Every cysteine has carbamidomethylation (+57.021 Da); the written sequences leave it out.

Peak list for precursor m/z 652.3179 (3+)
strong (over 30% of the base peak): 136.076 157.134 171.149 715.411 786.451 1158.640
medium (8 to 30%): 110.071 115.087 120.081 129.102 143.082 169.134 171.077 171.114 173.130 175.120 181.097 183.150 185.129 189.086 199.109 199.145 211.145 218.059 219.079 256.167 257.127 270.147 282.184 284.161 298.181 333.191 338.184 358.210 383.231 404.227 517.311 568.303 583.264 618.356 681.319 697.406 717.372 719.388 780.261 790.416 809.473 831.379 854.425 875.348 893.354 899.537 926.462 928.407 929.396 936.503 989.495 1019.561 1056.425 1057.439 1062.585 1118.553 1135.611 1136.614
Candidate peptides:
1. GCGEQTM(ox)IYLAPTLAASR (confidence 99%)
Modified residues: oxidation on M7; Elemental formula: C82H135N23O28S2; Error: +1.6 ppm; Explained intensity: 55%; Bond coverage: 11 of 17; Observed mass: 1953.932 Da; Residues the ladder does not order: G1-C2, G3-M7, A16-S17
Assigned peaks: internal-AA-CO 115.087, immonium Y 136.076, internal-AA 143.082, internal-LA-CO 157.134, internal-PT-CO 171.114, y1 175.120, internal-PT-H2O 181.097, internal-LA 185.129, internal-PT 199.109, b2 218.059, internal-LAA 256.167, internal-APT 270.147, internal-LAP 282.184, y3 333.191, y7^2 358.210, internal-LAPT 383.231, y4 404.227, y5 517.311, y6 618.356, y7-H2O 697.406, y7 715.411, b7 780.261, y8 786.451, b8-H2O 875.348, b8 893.354, y9 899.537, b9 1056.425, y10 1062.585, y11-NH3 1158.640

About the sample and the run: organism=Homo sapiens. Digest: trypsin. Fragment ions were generated by HCD.